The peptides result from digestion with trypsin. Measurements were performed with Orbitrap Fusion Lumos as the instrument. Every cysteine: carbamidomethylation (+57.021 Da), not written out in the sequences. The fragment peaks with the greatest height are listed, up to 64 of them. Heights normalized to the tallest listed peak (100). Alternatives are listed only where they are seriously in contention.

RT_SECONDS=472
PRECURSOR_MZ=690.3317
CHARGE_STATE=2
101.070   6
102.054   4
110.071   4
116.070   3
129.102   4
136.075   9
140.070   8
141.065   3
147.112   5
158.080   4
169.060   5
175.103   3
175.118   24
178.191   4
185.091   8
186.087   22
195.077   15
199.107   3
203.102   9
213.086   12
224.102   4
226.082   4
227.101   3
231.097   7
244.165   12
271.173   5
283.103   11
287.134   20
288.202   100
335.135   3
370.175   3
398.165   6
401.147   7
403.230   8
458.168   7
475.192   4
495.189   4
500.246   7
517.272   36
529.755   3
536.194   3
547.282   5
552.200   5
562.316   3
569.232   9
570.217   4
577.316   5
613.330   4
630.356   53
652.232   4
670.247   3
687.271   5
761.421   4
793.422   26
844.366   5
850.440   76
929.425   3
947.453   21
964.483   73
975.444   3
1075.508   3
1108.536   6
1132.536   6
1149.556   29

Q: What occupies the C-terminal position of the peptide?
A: R, that is, arginine.

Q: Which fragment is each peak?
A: y1 +R (175.12), y2 +I (288.20), y3 +D (403.23), y4 +N (517.27), y5 +L (630.36), y6 +Y (793.42), y7 +G (850.44), y8 +N (964.48), y10 +GQ (1149.56), b2 +ET (231.10), y2-NH3 (271.17), y4-NH3 (500.25), y5-NH3 (613.33), y8-NH3 (947.45), y9-NH3 (1075.51), y10-NH3 (1132.54), b2-H2O (213.09), b4-H2O (398.17), b6-H2O (569.23), b6-NH3 (570.22), a1 (102.05), a2 (203.10), internal-GQ (186.09), internal-TGQ (287.13), internal-NGY (335.14), Q immonium (101.07), Y immonium (136.08)

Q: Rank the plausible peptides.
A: ETGQNGYLNDIR
Probability correct: 0.99

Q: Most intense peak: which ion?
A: m/z 288.202 is labelled y2, which refers to the last 2 residues (IR), charge 1+.

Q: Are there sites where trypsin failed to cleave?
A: No.

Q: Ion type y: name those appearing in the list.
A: y1, y2, y3, y4, y5, y6, y7, y8 and y10.